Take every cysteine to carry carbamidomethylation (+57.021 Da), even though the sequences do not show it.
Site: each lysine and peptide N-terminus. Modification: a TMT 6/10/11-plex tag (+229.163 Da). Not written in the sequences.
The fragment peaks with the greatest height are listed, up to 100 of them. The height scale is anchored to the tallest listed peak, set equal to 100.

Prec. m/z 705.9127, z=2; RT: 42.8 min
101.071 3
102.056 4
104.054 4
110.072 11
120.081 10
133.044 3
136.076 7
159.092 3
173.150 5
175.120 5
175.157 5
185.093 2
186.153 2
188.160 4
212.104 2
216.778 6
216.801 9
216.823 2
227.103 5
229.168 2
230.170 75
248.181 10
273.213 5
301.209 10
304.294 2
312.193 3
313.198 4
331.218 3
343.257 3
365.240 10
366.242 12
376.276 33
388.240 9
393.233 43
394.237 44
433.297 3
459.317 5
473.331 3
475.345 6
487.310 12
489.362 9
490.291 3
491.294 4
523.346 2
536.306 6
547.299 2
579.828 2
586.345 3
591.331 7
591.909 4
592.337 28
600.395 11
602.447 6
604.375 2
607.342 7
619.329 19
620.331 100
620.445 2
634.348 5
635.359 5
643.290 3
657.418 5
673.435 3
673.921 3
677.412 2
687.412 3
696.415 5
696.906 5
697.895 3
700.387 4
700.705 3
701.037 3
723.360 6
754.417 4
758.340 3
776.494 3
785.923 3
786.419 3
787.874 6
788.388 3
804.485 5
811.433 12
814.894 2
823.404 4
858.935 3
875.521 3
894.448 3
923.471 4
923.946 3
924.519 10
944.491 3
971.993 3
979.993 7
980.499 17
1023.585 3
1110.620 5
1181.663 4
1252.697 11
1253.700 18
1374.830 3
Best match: ASVLGFACK
Confidence: 0.99
Formula: C58[13C]8H109N13[15N]2O16S | Mass error: +0.1 ppm | Share of listed intensity explained: 30% | Bond coverage: 8 of 8 | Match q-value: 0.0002 | Protein match: Glutamyl aminopeptidase (Enpep, P50123) | Species: Rattus norvegicus | Measured neutral mass: 1409.811 Da | Residues the ladder does not order: none
Assignments:
y1	376.276
y2	536.306
y3	607.342
y4	754.417
y5	811.433
y6	924.519
y7	1023.585
y8	1110.620
b1	301.209
b2	388.240
b3	487.310
b4	600.395
b5	657.418
b6	804.485
b7	875.521
y8-NH3²⁺	547.299
a1	273.213
a3	459.317
a6	776.494
p-H2O²⁺	696.906
immonium F	120.081
immonium C(cam)	133.044
intact tag	230.170

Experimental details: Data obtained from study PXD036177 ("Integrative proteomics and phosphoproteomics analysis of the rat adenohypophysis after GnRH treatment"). Sample species: Rattus norvegicus. Recorded for this sample: material: adenohypophysis; multiplexed conditions: negative control and GnRH (gonadorelin) treated. Protease used: trypsin. Instrument: Q Exactive HF; fragmentation: HCD.